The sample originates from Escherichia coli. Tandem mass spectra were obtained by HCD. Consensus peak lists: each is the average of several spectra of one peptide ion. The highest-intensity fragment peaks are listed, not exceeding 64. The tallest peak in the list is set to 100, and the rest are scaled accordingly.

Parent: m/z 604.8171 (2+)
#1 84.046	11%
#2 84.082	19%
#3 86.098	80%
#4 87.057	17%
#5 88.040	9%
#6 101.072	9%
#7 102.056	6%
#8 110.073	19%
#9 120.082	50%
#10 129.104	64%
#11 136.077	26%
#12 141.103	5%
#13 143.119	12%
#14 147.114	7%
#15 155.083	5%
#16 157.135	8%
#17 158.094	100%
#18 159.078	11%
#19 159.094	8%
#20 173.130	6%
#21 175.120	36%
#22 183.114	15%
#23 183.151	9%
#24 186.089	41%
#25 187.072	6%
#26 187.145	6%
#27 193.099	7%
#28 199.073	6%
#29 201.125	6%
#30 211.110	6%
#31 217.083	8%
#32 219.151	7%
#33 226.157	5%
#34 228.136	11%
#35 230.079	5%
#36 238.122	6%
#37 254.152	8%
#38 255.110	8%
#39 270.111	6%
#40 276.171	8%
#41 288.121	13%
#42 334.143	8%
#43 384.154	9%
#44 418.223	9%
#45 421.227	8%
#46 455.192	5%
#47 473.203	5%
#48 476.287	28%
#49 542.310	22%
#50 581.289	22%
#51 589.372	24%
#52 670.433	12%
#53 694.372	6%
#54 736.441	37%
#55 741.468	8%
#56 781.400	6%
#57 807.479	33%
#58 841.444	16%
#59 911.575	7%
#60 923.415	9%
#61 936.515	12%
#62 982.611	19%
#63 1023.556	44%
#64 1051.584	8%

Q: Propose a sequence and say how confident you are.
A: (+57.02)-GASEAFISTLR, confident

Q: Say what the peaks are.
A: 84.046 (E-H2O immonium), 86.098 (L/I immonium), 87.057 (a1), 102.056 (E immonium), 120.082 (F immonium), 158.094 (a2), 159.078 (internal AS), 159.094 (a2 iso1), 173.130 (internal IS-CO), 175.120 (y1), 183.114 (internal IS-H2O), 186.089 (b2), 199.073 (internal SE-H2O), 201.125 (internal IS), 217.083 (internal SE), 255.110 (b3-H2O), 270.111 (internal ASE-H2O), 288.121 (internal ASE), 384.154 (b4-H2O), 455.192 (b5-H2O), 473.203 (b5), 476.287 (y4), 589.372 (y5), 736.441 (y6), 807.479 (y7), 936.515 (y8), 1023.556 (y9)

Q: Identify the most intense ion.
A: m/z 158.094: a2, the first 2 residues (GA), charge 1+, minus CO.

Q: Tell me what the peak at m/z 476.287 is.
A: The peak at m/z 476.287 is y4: the last 4 residues (STLR), charge 1+.

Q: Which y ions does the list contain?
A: y1, y4, y5, y6, y7, y8 and y9.